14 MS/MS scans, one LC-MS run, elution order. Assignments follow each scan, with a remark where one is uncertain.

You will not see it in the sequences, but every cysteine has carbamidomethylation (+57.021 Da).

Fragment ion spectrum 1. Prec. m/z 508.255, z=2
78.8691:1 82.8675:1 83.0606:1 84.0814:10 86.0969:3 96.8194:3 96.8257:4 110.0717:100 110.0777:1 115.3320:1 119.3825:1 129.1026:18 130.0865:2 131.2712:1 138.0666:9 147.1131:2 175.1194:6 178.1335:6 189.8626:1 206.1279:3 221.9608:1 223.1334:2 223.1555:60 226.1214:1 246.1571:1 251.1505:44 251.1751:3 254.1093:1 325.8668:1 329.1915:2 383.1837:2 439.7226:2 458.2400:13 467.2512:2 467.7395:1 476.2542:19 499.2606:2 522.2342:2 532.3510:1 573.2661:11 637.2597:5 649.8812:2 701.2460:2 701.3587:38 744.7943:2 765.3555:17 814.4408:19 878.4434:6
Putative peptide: HLKDEM(ox)AR, 0.99
Source protein: Desmin (DES, P17661); Position in protein: 376-383; Protein's organism: Homo sapiens
Peak annotations: {"84.08": "K-NH3 immonium", "86.10": "L/I immonium", "110.07": "H immonium", "175.12": "y1", "223.16": "a2", "246.16": "y2", "251.15": "b2", "329.19": "y3-CH4SO", "383.18": "y6++", "439.72": "y7++", "458.24": "y4-CH4SO", "476.25": "b4-H2O", "522.23": "y4", "573.27": "y5-CH4SO", "637.26": "y5", "701.36": "y6-CH4SO", "765.36": "y6", "814.44": "y7-CH4SO", "878.44": "y7"}

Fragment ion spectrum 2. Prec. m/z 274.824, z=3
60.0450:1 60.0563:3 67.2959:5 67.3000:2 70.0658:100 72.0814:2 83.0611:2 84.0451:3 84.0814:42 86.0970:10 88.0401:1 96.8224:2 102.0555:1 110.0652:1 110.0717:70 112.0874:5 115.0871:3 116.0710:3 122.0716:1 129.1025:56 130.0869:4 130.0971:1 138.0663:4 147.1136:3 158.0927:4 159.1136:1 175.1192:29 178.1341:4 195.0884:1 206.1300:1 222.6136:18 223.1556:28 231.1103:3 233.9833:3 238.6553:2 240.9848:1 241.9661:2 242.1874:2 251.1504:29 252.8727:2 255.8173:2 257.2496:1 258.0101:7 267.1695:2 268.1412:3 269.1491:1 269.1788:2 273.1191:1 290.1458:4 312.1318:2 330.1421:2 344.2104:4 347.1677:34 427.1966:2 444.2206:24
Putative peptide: HLKPGDR, 0.99
Source protein: Sorbitol dehydrogenase (SORD, Q00796); Position in protein: 85-91; Protein's organism: Homo sapiens
Peak annotations: {"70.07": "P immonium", "84.08": "K-NH3 immonium", "86.10": "L/I immonium", "88.04": "D immonium", "110.07": "H immonium", "112.09": "R-NH3 immonium", "158.09": "y1-NH3", "175.12": "y1", "222.61": "y4++", "223.16": "a2", "238.66": "b4++", "242.19": "int(LK)", "251.15": "b2", "269.15": "p-NH3+++", "273.12": "y2-NH3", "290.15": "y2", "330.14": "y3-NH3", "347.17": "y3", "427.20": "y4-NH3", "444.22": "y4"}

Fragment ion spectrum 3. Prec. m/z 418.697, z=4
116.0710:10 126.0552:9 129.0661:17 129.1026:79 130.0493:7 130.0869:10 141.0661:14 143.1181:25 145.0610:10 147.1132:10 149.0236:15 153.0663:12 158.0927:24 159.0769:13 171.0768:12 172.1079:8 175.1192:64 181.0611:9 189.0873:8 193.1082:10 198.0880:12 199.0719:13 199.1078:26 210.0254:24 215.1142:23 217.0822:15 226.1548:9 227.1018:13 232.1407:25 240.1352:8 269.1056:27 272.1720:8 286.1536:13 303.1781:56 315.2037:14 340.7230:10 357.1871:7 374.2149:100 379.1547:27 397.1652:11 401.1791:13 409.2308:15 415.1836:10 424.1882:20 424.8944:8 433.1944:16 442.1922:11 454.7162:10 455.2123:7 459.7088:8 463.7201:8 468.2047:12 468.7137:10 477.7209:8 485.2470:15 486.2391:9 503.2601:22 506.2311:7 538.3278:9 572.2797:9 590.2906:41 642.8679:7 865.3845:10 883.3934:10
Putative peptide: EKEHASGSGAQSEAAGR, 0.99
Source protein: Nuclear mitotic apparatus protein 1 (NUMA1, Q14980); Position in protein: 1098-1114; Protein's organism: Homo sapiens
Peak annotations: {"129.07": "int(GA)", "141.07": "int(AS-H2O)", "145.06": "int(SG)", "158.09": "y1-NH3", "159.08": "int(AS)", "175.12": "y1", "189.09": "int(SE-CO)", "199.07": "int(SE-H2O)", "215.11": "y2-NH3", "217.08": "int(SE)", "232.14": "y2", "240.14": "b2-H2O", "286.15": "y3-NH3", "303.18": "y3", "357.19": "y4-NH3", "374.21": "y4", "433.19": "b9-H2O++", "468.71": "b10-H2O++", "477.72": "b10++", "485.25": "y5-H2O", "503.26": "y5", "572.28": "y6-H2O", "590.29": "y6", "865.38": "b9-H2O", "883.39": "b9"}

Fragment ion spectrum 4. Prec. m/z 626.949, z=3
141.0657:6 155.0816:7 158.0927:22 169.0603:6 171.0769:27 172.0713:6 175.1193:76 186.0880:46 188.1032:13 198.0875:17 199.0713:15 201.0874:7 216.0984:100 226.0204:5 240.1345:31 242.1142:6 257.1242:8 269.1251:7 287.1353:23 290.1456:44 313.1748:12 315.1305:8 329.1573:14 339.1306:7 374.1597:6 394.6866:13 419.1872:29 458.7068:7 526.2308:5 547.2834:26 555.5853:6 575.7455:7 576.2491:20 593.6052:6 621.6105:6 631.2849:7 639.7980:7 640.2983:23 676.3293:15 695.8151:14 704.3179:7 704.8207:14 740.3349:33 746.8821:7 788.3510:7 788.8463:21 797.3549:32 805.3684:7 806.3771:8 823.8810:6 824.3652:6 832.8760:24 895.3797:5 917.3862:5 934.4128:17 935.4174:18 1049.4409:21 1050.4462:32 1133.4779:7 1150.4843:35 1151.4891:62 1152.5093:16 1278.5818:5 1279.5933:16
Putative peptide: TNANAEKTDEEEKEDR, 0.99
Source protein: ATP-dependent RNA helicase DDX19B (DDX19B, Q9UMR2); Position in protein: 41-56; Protein's organism: Homo sapiens
Peak annotations: {"158.09": "y1-NH3", "175.12": "y1", "186.09": "int(NA)", "188.10": "a2", "198.09": "b2-H2O", "199.07": "b2-NH3", "201.09": "int(AE)", "216.10": "b2", "257.12": "int(ANA)", "269.13": "b3-H2O", "287.14": "b3", "290.15": "y2", "315.13": "int(NAE)", "419.19": "y3", "458.71": "y7-H2O++", "547.28": "y4", "575.75": "y9++", "631.28": "y10-NH3++", "639.80": "y10++", "676.33": "y5", "704.32": "y11++", "788.35": "y6-NH3", "805.37": "y6", "917.39": "y7-NH3", "934.41": "y7", "935.42": "y7 M+1", "1049.44": "y8", "1150.48": "y9", "1278.58": "y10"}

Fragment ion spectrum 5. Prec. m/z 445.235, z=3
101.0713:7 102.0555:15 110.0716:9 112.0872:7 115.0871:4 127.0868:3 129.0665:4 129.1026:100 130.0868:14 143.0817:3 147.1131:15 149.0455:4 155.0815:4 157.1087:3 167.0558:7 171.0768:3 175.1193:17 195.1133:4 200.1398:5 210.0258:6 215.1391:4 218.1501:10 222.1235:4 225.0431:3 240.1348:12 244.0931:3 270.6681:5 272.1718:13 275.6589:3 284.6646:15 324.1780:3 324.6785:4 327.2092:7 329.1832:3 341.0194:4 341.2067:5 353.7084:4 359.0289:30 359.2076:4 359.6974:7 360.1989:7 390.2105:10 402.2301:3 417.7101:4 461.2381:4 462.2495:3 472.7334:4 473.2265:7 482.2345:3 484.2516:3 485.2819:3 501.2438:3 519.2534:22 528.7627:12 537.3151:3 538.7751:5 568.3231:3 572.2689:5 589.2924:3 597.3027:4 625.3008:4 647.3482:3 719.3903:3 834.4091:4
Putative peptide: RKAEM(ox)LQNEAK, 0.90
Source protein: Laminin subunit beta-1 (LAMB1, P07942); Position in protein: 1717-1727; Protein's organism: Homo sapiens
Peak annotations: {"101.07": "Q immonium", "102.06": "E immonium", "112.09": "R-NH3 immonium", "129.10": "y1-H2O", "130.09": "y1-NH3", "147.11": "y1", "200.14": "y2-H2O", "218.15": "y2", "329.18": "y3-H2O", "461.24": "y4", "485.28": "b4", "568.32": "b5-CH4SO", "572.27": "y5-NH3", "589.29": "y5"}

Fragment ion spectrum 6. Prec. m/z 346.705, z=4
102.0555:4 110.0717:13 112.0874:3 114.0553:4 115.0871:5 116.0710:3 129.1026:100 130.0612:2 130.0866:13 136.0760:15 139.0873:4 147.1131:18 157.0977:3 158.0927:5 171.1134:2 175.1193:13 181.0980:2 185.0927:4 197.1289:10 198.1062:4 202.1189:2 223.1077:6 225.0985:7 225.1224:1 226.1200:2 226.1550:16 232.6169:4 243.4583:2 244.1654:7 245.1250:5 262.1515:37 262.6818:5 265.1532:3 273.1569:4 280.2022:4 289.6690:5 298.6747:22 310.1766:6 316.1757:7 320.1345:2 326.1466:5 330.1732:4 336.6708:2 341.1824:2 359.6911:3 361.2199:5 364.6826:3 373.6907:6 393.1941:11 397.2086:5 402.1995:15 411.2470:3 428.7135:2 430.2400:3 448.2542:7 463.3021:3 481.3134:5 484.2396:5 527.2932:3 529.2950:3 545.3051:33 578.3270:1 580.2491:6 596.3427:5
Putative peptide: ELKKDPKPSVSR, 0.90
Source protein: Microtubule-associated protein 1S (MAP1S, Q66K74); Position in protein: 524-535; Protein's organism: Homo sapiens
Peak annotations: {"102.06": "a1", "112.09": "R-NH3 immonium", "158.09": "y1-NH3", "175.12": "y1", "225.12": "b2-H2O", "245.13": "y2-NH3", "262.15": "y2", "273.16": "y5++", "298.67": "b5-H2O++", "341.18": "int(KDP)", "361.22": "y3", "411.25": "b7-H2O++", "430.24": "y4-H2O", "448.25": "y4", "481.31": "b4-H2O", "527.29": "y5-H2O", "545.31": "y5", "596.34": "b5-H2O"}

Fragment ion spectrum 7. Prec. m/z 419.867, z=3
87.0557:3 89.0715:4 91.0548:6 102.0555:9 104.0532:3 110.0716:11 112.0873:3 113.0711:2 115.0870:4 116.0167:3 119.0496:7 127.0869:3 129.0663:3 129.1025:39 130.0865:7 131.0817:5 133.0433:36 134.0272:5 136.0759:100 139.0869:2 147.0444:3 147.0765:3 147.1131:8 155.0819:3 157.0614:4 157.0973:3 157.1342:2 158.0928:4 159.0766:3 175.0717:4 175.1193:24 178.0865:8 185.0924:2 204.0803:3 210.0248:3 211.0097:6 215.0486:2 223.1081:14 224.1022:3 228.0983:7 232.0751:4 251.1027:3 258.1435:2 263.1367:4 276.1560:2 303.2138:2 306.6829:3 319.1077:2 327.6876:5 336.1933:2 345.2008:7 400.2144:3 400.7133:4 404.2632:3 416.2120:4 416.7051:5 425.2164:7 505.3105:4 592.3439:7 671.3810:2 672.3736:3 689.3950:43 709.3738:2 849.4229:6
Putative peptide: YSSACPSTTKR, 0.99
Source protein: Isoform 4 of Microtubule-associated protein 2 (MAP2, P11137-4); Position in protein: 191-201; Protein's organism: Homo sapiens
Peak annotations: {"112.09": "R-NH3 immonium", "131.08": "int(SA-CO)", "133.04": "C(cam) immonium", "136.08": "Y immonium", "147.08": "int(SS-CO)", "157.06": "int(SS-H2O)", "157.10": "int(PS-CO)", "158.09": "y1-NH3", "159.08": "int(SA)", "175.07": "int(SS)", "175.12": "y1", "185.09": "int(PS)", "204.08": "int(AC-CO)", "223.11": "a2", "232.08": "int(AC)", "251.10": "b2", "303.21": "y2", "319.11": "int(SAC)", "336.19": "y6-H2O++", "345.20": "y6++", "404.26": "y3", "416.21": "y7-H2O++", "416.71": "y7-NH3++", "425.22": "y7++", "505.31": "y4", "592.34": "y5", "671.38": "y6-H2O", "672.37": "y6-NH3", "689.40": "y6", "849.42": "y7"}

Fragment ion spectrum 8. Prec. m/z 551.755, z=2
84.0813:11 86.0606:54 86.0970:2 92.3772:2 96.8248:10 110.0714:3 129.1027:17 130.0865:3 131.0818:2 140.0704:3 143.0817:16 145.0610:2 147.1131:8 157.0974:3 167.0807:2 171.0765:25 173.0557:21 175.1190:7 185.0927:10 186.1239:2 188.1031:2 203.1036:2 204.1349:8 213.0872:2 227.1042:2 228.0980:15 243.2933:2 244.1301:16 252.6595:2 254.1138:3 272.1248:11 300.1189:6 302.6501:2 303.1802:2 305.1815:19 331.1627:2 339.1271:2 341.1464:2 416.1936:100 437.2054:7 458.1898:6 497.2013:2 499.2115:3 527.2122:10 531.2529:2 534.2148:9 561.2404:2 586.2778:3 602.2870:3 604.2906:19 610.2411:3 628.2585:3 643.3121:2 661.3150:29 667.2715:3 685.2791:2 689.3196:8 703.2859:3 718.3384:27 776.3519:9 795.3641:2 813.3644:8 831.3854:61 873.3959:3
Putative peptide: (pyro)-QTDAQSASSPK, 0.90
Source protein: Glutamate receptor-interacting protein 1 (GRIP1, Q9Y3R0); Position in protein: 754-764; Protein's organism: Homo sapiens
Peak annotations: {"84.08": "K-NH3 immonium", "129.10": "y1-H2O", "130.09": "y1-NH3", "147.11": "y1", "185.09": "a2", "213.09": "b2", "300.12": "a3", "437.21": "y9-NH3++", "499.21": "a5", "527.21": "b5", "667.27": "b7-H2O", "685.28": "b7", "873.40": "y9-NH3"}

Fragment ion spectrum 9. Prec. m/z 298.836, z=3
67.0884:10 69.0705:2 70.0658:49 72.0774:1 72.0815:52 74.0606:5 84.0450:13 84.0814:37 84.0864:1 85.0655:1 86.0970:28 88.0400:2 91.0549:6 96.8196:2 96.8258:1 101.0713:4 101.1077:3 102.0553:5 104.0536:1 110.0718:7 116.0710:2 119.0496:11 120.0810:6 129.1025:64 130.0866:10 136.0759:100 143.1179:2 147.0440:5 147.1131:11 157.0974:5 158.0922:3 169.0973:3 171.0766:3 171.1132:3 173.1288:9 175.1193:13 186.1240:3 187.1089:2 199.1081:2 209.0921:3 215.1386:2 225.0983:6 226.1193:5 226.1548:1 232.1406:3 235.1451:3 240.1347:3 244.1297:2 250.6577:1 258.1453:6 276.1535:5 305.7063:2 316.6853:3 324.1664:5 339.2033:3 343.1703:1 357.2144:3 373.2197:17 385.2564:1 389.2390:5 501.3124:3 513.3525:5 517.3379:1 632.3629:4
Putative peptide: YVDKLEK, 0.95
Source protein: Ubiquitin carboxyl-terminal hydrolase 5 (USP5, P45974); Position in protein: 354-360; Protein's organism: Homo sapiens
Peak annotations: {"72.08": "V immonium", "74.06": "y1++", "84.05": "E-H2O immonium", "84.08": "K-NH3 immonium", "86.10": "L/I immonium", "88.04": "D immonium", "101.11": "K immonium", "102.06": "E immonium", "129.10": "y1-H2O", "130.09": "y1-NH3", "136.08": "Y immonium", "147.11": "y1", "235.15": "a2", "244.13": "int(DK)", "250.66": "y4-NH3++", "258.15": "y2-H2O", "276.15": "y2", "316.69": "y5++", "357.21": "y6-H2O++", "389.24": "y3", "517.34": "y4", "632.36": "y5"}

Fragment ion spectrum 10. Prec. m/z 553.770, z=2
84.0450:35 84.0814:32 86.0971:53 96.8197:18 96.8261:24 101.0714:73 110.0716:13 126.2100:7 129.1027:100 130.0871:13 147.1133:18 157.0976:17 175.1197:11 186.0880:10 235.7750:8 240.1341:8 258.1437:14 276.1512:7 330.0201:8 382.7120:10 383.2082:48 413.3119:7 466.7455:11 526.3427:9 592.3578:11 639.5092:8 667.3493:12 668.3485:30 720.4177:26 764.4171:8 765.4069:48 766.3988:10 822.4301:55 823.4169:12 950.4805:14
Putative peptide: no confident match

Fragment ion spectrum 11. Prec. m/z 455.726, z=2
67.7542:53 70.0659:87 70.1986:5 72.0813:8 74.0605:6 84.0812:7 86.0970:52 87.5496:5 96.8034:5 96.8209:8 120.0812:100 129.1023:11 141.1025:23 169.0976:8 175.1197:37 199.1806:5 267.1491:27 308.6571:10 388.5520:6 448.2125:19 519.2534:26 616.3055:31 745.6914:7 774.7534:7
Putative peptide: FFPASADR, 0.85
Source protein: Protein disulfide-isomerase (P4HB, P07237); Position in protein: 445-452; Protein's organism: Homo sapiens
Peak annotations: {"70.07": "P immonium", "120.08": "F immonium", "141.10": "int(PA-CO)", "169.10": "int(PA)", "175.12": "y1", "267.15": "a2", "308.66": "y6++", "448.21": "y4", "519.25": "y5", "616.31": "y6"}

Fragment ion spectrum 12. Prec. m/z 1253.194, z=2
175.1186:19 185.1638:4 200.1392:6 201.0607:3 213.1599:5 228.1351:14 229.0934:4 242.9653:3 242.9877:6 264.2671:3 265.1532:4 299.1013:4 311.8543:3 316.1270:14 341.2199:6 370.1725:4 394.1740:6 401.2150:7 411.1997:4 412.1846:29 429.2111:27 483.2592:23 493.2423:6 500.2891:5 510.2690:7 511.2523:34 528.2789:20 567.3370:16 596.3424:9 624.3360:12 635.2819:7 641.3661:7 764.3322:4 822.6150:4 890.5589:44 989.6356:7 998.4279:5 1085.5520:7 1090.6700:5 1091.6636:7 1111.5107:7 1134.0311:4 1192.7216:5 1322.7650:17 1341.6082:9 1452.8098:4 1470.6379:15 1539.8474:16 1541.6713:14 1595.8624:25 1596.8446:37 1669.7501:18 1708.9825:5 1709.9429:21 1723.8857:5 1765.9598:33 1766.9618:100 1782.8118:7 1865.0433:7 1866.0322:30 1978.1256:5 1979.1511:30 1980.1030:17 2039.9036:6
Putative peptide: SGGNLVLVGLGSEMTTVPLLHAAIR, 0.99
Source protein: Sorbitol dehydrogenase (SORD, Q00796); Position in protein: 266-290; Protein's organism: Homo sapiens
Peak annotations: {"175.12": "y1", "228.14": "int(GLG)", "229.09": "int(GGN)", "299.10": "b4-NH3", "316.13": "b4", "401.22": "a5", "411.20": "b5-H2O", "412.18": "b5-NH3", "429.21": "b5", "510.27": "b6-H2O", "511.25": "b6-NH3", "528.28": "b6", "567.34": "y5", "624.34": "b7-NH3", "641.37": "b7", "890.56": "y8", "989.64": "y9", "1090.67": "y10", "1322.77": "y12", "1595.86": "y15", "1765.96": "y17", "1865.04": "y18", "1978.13": "y19"}

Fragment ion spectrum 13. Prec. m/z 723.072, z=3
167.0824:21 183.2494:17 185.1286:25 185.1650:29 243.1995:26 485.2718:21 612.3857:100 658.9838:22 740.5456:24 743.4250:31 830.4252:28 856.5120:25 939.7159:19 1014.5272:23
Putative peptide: FVHFIDAPSLALIMPIVQR, 0.60
Peak annotations: {"185.13": "int(LA)", "612.39": "y5", "743.43": "y6", "830.43": "b7", "856.51": "y7"}

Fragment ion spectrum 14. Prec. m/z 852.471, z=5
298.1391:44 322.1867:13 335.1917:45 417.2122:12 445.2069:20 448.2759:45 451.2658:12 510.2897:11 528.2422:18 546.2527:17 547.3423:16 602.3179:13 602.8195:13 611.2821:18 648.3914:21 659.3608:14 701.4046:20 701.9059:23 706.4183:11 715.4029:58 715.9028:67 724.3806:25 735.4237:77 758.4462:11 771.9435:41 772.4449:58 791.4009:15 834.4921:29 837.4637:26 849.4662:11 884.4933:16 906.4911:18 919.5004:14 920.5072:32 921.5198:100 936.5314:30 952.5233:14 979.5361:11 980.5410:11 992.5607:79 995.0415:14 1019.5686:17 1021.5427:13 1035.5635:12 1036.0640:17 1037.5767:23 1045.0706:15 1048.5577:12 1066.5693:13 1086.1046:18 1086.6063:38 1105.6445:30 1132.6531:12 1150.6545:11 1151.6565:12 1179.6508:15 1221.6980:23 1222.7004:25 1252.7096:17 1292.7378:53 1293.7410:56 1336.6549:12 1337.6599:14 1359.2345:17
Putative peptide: LLSHCLLVTLAAHLPAEFTPAVHASLDKFLASVSTVLTSK, 0.99
Source protein: Hemoglobin subunit alpha (HBA1, P69905); Position in protein: 101-140; Protein's organism: Homo sapiens
Peak annotations: {"298.14": "int(PAE)", "322.19": "int(AHL)", "335.19": "y3", "417.21": "int(FTPA)", "445.21": "int(PAEF)", "448.28": "y4", "451.27": "b4", "510.29": "b9-H2O++", "546.25": "int(PAEFT)", "547.34": "y5", "648.39": "y6", "715.40": "b13++", "715.90": "b13++ M+1", "724.38": "b6", "735.42": "y7", "771.94": "b14++", "772.44": "b14++ M+1", "834.49": "y8", "837.46": "b7", "920.51": "b17++", "921.52": "y9", "936.53": "b8", "952.52": "y18++", "992.56": "y10", "1019.57": "b9-H2O", "1035.56": "b19-H2O++", "1036.06": "b19-H2O++ M+1", "1037.58": "b9", "1086.10": "y21++", "1086.61": "y21++ M+1", "1105.64": "y11", "1132.65": "b10-H2O", "1150.65": "b10", "1151.66": "b10 M+1", "1221.70": "b11", "1222.70": "b11 M+1", "1252.71": "y12", "1292.74": "b12", "1293.74": "b12 M+1"}

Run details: The material is from Homo sapiens. Conditions of this sample: material: prostate tissue; clinical group: benign prostatic hyperplasia. The proteins had been digested by trypsin. Fragment spectra were generated by HCD and measured on Q Exactive.